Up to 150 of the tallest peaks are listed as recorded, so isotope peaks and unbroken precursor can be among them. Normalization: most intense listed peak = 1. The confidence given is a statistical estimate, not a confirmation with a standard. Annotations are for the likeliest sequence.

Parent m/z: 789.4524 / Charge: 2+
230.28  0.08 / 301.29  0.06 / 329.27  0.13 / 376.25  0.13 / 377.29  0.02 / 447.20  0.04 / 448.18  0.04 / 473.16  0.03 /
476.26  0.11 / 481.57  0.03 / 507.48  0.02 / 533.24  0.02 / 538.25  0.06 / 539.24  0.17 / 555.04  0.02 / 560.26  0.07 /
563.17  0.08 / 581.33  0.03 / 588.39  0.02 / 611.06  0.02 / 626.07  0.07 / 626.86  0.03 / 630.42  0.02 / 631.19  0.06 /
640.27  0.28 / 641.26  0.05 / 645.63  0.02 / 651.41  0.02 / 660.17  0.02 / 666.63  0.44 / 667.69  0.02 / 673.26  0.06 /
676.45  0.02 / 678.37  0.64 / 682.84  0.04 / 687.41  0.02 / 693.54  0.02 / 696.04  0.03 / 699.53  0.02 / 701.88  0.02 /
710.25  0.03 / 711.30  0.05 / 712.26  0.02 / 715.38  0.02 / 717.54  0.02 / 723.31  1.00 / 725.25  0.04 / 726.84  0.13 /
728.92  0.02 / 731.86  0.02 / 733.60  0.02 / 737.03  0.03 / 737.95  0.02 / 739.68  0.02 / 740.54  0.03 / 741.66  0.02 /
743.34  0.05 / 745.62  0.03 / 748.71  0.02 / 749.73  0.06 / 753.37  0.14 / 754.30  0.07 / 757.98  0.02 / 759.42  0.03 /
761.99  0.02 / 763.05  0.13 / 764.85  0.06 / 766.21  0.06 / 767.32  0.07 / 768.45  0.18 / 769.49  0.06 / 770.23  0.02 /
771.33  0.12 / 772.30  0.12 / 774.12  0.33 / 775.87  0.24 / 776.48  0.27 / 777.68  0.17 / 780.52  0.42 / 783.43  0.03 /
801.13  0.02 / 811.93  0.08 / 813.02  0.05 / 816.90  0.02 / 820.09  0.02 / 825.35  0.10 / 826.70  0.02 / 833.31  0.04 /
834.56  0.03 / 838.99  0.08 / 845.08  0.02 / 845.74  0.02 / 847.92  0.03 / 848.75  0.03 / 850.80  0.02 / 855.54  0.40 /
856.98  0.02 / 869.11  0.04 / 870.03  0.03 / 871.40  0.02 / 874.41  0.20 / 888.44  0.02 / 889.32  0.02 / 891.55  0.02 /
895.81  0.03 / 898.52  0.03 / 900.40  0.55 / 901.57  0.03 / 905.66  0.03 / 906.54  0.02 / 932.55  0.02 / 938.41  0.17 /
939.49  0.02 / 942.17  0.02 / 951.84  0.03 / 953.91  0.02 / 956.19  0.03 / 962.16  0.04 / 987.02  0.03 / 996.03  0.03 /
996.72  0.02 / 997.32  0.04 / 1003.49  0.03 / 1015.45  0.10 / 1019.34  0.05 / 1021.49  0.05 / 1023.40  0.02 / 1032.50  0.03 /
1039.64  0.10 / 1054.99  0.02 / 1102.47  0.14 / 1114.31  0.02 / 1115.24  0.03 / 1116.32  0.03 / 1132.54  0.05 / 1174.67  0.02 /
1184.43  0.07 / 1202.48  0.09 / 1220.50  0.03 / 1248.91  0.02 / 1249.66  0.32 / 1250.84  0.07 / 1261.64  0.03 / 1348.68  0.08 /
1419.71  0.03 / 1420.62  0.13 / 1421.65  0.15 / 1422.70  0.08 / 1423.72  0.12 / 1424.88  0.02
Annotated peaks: y1 at 376.25, y2 at 539.24, y3 at 640.27, y4 at 753.37, y5 at 900.40, y6 at 1015.45, y7 at 1102.47, y8 at 1249.66, b1 at 329.27, b2 at 476.26, b3 at 563.17, b4 at 678.37, b5 at 825.35, b6 at 938.41, b8 at 1202.48, b7-H2O at 1021.49, a2 at 448.18, precursor-H2O++ at 780.52, y3 isotope at 641.26, y4 isotope at 754.30, y5 isotope at 901.57, b6 isotope at 939.49, y8 isotope at 1250.84
Call: (tmt)-VFSDFLTYK(tmt)
Confidence: 99%
Modified residues: a TMT 6/10/11-plex tag on the N-terminus and a TMT 6/10/11-plex tag on K9
Precursor error: -0.3 ppm
Cleavages seen: 8 of 8
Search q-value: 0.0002
From protein: Cathepsin B (Ctsb, P10605)
Location: 255-263
Taxon: Mus musculus
Termini: one end was not made by the enzyme
Residues whose order the peaks leave open: none

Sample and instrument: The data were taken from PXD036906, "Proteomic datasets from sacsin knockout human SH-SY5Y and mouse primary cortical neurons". Organism: Mus musculus. The study asks how loss of sacsin, the protein mutated in the inherited cerebellar ataxia ARSACS, causes cellular deficits. Sacsin knockout and wild type human SH-SY5Y cells and mouse primary cortical neurons were profiled by proteome, phosphoproteome, kinome and surfaceome analyses. The single run here is a TMT-multiplexed primary neuron proteome search result that combines both genotypes. Proteins were digested with trypsin. Method used for fragmentation: CID. Fragment masses are of low resolution, good to about 0.5 m/z.